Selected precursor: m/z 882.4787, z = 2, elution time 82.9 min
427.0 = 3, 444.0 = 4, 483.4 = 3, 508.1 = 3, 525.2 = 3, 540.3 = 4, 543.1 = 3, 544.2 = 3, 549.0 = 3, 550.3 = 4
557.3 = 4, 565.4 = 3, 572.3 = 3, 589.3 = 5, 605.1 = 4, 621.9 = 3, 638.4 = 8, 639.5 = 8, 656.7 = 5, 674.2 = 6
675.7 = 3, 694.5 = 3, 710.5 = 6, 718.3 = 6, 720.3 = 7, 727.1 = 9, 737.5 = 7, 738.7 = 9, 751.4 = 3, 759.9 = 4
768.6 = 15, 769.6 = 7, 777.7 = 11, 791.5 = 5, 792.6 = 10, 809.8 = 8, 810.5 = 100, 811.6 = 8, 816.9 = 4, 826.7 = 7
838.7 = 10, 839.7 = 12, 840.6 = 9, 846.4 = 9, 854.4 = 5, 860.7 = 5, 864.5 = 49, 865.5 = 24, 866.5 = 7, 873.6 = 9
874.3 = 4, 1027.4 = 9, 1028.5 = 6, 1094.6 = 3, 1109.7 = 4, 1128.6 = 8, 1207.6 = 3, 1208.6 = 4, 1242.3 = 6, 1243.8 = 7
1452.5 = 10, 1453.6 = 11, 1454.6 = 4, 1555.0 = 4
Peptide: IPTPLNTSGVQVIC(cam)MK(+6)
Conf.: firm, 99%
Next best: none
Mods: carbamidomethylation on C14 and a heavy SILAC label on K16 | Elemental formula: C70[13C]6H132N20O23S2 | Theoretical neutral mass: 1762.9417 Da | Intensity explained: 37% | Cleavages seen: 7 of 15 | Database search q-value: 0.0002 | From protein: AP-2 complex subunit mu (Ap2m1, P84091) | Residues: 324-339 | Species: Mus musculus | Neutral mass: 1762.943 Da | Residues the ladder does not order: I1-P2, P4-L5, S8-V12, C14-K16
Fragment matches: 427.0 [y3-NH3]; 444.0 [y3]; 557.3 [y4]; 621.9 [y11²⁺]; 638.4 [y5-H2O]; 720.3 [b7-NH3]; 727.1 [y13²⁺]; 737.5 [b7]; 768.6 [y14-H2O²⁺]; 777.7 [y14²⁺]; 864.5 [b9-NH3]; 865.5 [b9-NH3 13C]; 873.6 [parent-H2O²⁺]; 1027.4 [y9]; 1028.5 [y9 13C]; 1128.6 [y10]; 1207.6 [b12]; 1452.5 [y13]; 1453.6 [y13 13C]

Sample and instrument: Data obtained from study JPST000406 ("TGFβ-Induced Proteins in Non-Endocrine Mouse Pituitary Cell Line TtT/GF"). The sample material stems from Mus musculus. The protein sample was treated with trypsin for digestion. Source instrument: LTQ Orbitrap. The fragment scans are low resolution (about ±0.5 m/z).